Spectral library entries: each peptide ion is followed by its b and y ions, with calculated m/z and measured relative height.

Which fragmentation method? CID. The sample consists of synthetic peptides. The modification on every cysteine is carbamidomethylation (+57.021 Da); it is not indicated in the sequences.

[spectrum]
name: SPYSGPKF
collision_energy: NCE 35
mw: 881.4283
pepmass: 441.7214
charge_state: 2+
Product m/z,Relative (%),Ion
166.086,21,y(1)
185.092,19,b(2)
268.147,8,y(5)++
294.181,8,y(2)
348.155,29,b(3)
349.679,56,y(6)++
359.182,21,b(7)++
391.234,16,y(3)
398.205,100,y(7)++
435.187,28,b(4)
448.255,18,y(4)
492.209,11,b(5)
535.287,58,y(5)
589.262,4,b(6)
698.351,57,y(6)
717.357,50,b(7)
795.404,5,y(7)

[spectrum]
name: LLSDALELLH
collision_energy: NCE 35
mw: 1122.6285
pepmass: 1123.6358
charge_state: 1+
Product m/z,Relative (%),Ion
382.245,5,y(3)
429.234,3,b(4)
500.271,4,b(5)
511.287,5,y(4)
613.356,8,b(6)
624.372,4,y(5)
695.409,18,y(6)
742.398,59,b(7)
810.436,27,y(7)
855.482,100,b(8)
897.468,10,y(8)
968.566,47,b(9)
1010.552,2,y(9)

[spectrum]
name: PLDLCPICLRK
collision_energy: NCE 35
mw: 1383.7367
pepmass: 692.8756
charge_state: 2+
Product m/z,Relative (%),Ion
211.144,2,b(2)
303.214,2,y(2)
326.171,34,b(3)
393.736,2,y(6)++
416.298,3,y(3)
439.255,12,b(4)
473.752,4,y(7)++
530.294,11,y(8)++
576.329,11,y(4)
587.807,29,y(9)++
599.286,20,b(5)
619.823,14,b(10)++
644.349,12,y(10)++
786.465,100,y(6)
809.423,3,b(7)
946.496,45,y(7)
969.453,1,b(8)
1059.580,19,y(8)
1082.537,2,b(9)
1174.607,17,y(9)
1238.638,2,b(10)
1287.691,2,y(10)

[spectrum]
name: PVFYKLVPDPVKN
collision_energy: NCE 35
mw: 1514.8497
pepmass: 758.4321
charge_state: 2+
Product m/z,Relative (%),Ion
261.156,8,y(2)
344.197,6,b(3)
441.258,2,y(8)++
457.277,50,y(4)
507.260,11,b(4)
572.304,2,y(5)
578.824,5,b(10)++
586.837,1,y(10)++
628.358,9,b(11)++
635.355,22,b(5)
660.372,19,y(11)++
669.357,75,y(6)
692.405,21,b(12)++
709.906,15,y(12)++
748.439,23,b(6)
768.425,16,y(7)
847.508,100,b(7)
881.509,23,y(8)
944.560,4,b(8)
1009.604,9,y(9)
1059.587,67,b(9)
1156.640,4,b(10)
1172.667,12,y(10)
1255.708,30,b(11)
1319.736,9,y(11)
1383.803,3,b(12)

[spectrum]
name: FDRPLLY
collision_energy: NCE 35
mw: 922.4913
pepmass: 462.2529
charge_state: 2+
Product m/z,Relative (%),Ion
182.081,46,y(1)
263.103,3,b(2)
295.165,10,y(2)
371.716,22,b(6)++
419.204,10,b(3)
505.302,9,y(4)
629.341,14,b(5)
661.403,6,y(5)
742.425,100,b(6)
776.430,1,y(6)

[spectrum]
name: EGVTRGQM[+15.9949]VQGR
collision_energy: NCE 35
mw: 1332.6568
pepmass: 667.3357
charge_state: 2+
Product m/z,Relative (%),Ion
232.140,4,y(2)
360.199,5,y(3)
459.267,5,y(4)
543.289,9,b(5)
600.310,2,b(6)
602.814,100,y(11)++
606.303,5,y(5)
728.369,5,b(7)
791.383,14,y(7)
875.404,2,b(8)
974.472,4,b(9)
1102.531,4,b(10)
1159.552,4,b(11)

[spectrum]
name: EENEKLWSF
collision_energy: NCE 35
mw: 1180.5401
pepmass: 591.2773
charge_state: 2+
Product m/z,Relative (%),Ion
166.086,3,y(1)
253.118,100,y(2)
259.092,6,b(2)
373.135,2,b(3)
439.198,37,y(3)
462.235,13,y(7)++
465.222,1,b(7)++
502.178,5,b(4)
508.738,33,b(8)++
552.282,16,y(4)
630.273,5,b(5)
680.377,42,y(5)
743.357,13,b(6)
809.419,9,y(6)
923.462,20,y(7)
929.436,42,b(7)
1016.468,19,b(8)

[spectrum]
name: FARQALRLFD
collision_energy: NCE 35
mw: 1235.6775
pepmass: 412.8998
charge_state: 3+
Product m/z,Relative (%),Ion
134.045,9,y(1)
219.113,3,b(2)
252.140,3,b(4)++
281.113,6,y(2)
287.658,5,b(5)++
332.195,1,y(5)++
344.200,4,b(6)++
375.214,2,b(3)
394.197,2,y(3)
422.251,15,b(7)++
478.793,24,b(8)++
503.272,3,b(4)
509.793,33,y(8)++
545.312,26,y(9)++
550.298,15,y(4)
552.327,100,b(9)++
574.310,4,b(5)
663.382,9,y(5)
734.420,2,y(6)

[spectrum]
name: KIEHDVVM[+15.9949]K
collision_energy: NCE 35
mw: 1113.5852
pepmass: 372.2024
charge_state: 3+
Product m/z,Relative (%),Ion
197.112,5,y(3)++
246.646,33,y(4)++
254.648,24,b(4)++
294.148,57,y(2)
304.160,48,y(5)++
312.161,33,b(5)++
361.695,19,b(6)++
393.217,43,y(3)
437.210,19,y(7)++
492.285,33,y(4)
493.752,100,y(8)++
508.288,14,b(4)
607.312,29,y(5)

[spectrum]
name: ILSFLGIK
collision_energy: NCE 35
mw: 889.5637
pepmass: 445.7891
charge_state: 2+
Product m/z,Relative (%),Ion
227.175,28,b(2)
314.207,2,b(3)
317.218,2,y(3)
577.371,3,y(5)
664.403,100,y(6)
744.465,1,b(7)
777.487,7,y(7)

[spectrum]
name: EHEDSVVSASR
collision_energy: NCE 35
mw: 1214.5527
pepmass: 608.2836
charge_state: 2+
Product m/z,Relative (%),Ion
175.119,2,y(1)
262.151,13,y(2)
267.109,28,b(2)
333.188,15,y(3)
396.151,15,b(3)
420.220,88,y(4)
511.178,7,b(4)
519.289,74,y(5)
543.762,28,y(10)++
598.210,3,b(5)
618.357,19,y(6)
697.279,10,b(6)
705.389,30,y(7)
796.347,13,b(7)
820.416,49,y(8)
883.379,2,b(8)
949.458,100,y(9)
954.416,3,b(9)
1041.448,2,b(10)

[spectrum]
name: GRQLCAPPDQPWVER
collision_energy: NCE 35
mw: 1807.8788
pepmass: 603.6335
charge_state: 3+
Product m/z,Relative (%),Ion
304.162,2,y(2)
343.674,12,b(6)++
392.200,10,b(7)++
403.230,3,y(3)
407.714,2,y(6)++
440.727,2,b(8)++
455.272,1,b(4)
498.240,3,b(9)++
513.754,2,y(8)++
562.280,100,y(9)++
589.309,4,y(4)
597.799,1,y(10)++
615.303,5,b(5)
677.814,1,y(11)++
686.340,54,b(6)
703.835,3,b(12)++
753.370,4,b(13)++
783.393,2,b(7)
798.385,2,y(13)++
814.421,3,y(6)
817.891,2,b(14)++
929.448,2,y(7)
1026.500,9,y(8)
1123.553,7,y(9)